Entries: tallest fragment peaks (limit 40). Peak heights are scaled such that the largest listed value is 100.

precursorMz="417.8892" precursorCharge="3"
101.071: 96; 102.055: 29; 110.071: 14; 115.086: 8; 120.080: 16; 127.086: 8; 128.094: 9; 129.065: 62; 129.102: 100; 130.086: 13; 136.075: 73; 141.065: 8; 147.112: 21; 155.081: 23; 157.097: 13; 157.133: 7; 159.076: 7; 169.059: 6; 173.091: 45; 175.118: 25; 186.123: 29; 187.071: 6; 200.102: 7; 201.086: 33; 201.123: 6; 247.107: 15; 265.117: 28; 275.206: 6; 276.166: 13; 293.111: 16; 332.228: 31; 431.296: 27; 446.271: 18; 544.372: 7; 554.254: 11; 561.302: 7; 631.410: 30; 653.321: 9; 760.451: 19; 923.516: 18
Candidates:
  GAAEYESLVGKK (near certain)
Molecular formula: C55H90N14O19
Theoretical neutral mass: 1250.6507 Da
Bond coverage: 9 of 11
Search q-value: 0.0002
From protein: Uncharacterized protein (NITMOv2_3298, A0A0K2GFG2)
Location: 227-238
Protein's organism: Nitrospira moscoviensis
Precursor neutral mass: 1250.646 Da
Stretches of unproven order: G1-A2, S7-L8
Peak assignments: a2 = 101.071 | imm E = 102.055 | b2 = 129.065 | y1-H2O = 129.102 | y1-NH3 = 130.086 | imm Y = 136.075 | y1 = 147.112 | int. VG = 157.097 | int. AE-CO = 173.091 | int. GK = 186.123 | b3 = 200.102 | int. AE = 201.086 | int. SL = 201.123 | int. EY-CO = 265.117 | y2 = 275.206 | int. EY = 293.111 | y3 = 332.228 | y4 = 431.296 | y6 = 631.410 | y7 = 760.451 | y8 = 923.516

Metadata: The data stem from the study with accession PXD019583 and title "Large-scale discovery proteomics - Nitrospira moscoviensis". Sample species: Nitrospira moscoviensis. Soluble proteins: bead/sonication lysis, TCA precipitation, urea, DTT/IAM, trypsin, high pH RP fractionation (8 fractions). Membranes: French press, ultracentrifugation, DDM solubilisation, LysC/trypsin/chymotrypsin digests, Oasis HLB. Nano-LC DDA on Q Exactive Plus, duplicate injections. Sample details: run type: fraction series; strain: M-1; genome: NZ_CP011801.1; material: cells; medium: NOB mineral salts medium with nitrite; setting: membrane bioreactor, steady state; extract: soluble protein fraction, high pH reversed-phase fractionated; fraction: high pH fraction 3. Protein cleavage by trypsin.